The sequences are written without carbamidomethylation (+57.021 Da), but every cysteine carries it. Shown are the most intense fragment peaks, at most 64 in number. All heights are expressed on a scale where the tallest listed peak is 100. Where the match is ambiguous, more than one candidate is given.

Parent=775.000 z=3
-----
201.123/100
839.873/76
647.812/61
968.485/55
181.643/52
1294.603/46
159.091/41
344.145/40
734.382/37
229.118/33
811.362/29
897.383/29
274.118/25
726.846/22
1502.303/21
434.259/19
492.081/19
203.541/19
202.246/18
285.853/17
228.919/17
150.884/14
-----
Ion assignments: 434.259 = y4, 734.382 = y6 +NW, 968.485 = y8 +PH, 1294.603 = y11 +PDN, 647.812 = y11^2+, 811.362 = y14^2+ +PDD, 839.873 = y15^2+ +G, 897.383 = y16^2+ +D, 229.118 = b2 +DL, 344.145 = b3 +D, 201.123 = a2, 274.118 = int WS, 159.091 = immonium W
Interpretation: DLDWDGPDDPDNPHNWSSLK
Certainty: 90%
Modified residues: none
Chemical formula: C101H139N27O37
Calculated mass: 2321.9825 Da
Matched intensity: 75%
Cleavages seen: 9 of 19
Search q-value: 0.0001
Source protein: Polyamine transporter 4 (TPO4, Q12256)

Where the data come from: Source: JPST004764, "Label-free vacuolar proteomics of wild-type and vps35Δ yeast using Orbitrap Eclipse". The origin of the sample is Saccharomyces cerevisiae. Sample details: strain: BY4741; material: isolated vacuoles; genotype: vps35 deletion; time: stationary phase. Enzyme used for proteolysis: trypsin. Data were collected with HCD fragmentation on Orbitrap Eclipse.